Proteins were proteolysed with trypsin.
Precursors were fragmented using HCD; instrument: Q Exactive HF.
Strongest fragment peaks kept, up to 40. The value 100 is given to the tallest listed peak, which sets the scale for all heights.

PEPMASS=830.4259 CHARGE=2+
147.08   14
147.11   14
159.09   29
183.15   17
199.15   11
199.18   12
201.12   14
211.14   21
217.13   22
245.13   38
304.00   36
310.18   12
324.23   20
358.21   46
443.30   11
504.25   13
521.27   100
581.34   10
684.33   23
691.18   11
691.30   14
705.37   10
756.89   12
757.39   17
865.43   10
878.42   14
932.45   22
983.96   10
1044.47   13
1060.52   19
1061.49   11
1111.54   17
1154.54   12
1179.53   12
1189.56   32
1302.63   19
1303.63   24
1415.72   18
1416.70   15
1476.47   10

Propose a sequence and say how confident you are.
#1 FPLIEQTFYPNYK | very strong, 99%

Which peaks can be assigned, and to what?
y(1) = 147.11, internal-PL-CO = 183.15, internal-PL = 211.14, a(2) = 217.13, b(2) = 245.13, y(2) = 310.18, internal-PLI = 324.23, b(3) = 358.21, y(4)-NH3 = 504.25, y(4) = 521.27, y(5) = 684.33, y(12)²⁺ = 756.89, y(12)²⁺ 13C = 757.39, y(7) = 932.45, y(8) = 1060.52, y(9) = 1189.56, y(10) = 1302.63, y(10) 13C = 1303.63, y(11) = 1415.72

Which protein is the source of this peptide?
Synapsin IIa (syn2a, F1R0A8), residues 231 to 243.

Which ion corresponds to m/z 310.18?
It is y(2) at m/z 310.18: the last 2 residues (YK), charge 1+.

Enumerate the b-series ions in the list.
b2 and b3.